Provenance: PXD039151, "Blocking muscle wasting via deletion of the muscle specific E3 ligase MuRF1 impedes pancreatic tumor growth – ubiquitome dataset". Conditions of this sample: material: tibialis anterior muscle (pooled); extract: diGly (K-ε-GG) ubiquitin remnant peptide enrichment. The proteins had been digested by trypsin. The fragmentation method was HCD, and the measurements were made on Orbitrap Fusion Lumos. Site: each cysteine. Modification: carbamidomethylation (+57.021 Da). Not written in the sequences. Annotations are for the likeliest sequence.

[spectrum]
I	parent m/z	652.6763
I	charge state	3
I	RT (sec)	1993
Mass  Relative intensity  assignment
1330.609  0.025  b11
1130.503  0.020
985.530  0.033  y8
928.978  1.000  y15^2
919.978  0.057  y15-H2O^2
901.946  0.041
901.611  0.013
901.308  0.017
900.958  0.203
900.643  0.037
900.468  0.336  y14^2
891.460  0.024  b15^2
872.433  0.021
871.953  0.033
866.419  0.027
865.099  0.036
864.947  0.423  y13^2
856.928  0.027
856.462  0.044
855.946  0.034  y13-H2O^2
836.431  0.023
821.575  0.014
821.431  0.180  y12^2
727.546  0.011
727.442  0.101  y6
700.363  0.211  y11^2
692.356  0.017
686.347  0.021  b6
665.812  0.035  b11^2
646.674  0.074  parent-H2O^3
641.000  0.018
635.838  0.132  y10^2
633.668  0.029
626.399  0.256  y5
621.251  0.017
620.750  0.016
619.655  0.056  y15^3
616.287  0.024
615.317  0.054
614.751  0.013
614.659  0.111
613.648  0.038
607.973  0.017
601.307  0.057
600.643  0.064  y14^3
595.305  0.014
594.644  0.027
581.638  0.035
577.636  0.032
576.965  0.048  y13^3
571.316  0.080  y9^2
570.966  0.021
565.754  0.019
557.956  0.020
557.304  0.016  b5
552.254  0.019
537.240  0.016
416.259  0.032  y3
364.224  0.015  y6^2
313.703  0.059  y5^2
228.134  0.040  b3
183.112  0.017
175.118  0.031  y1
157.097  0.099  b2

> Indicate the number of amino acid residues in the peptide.
16 residues.

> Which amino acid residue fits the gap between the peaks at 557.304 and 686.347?
With a residue mass of 129.043, glutamate (E) matches the gap of 129.043.

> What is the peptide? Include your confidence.
VGASK(gg)EEREETPIQLR
Conf.: 0.99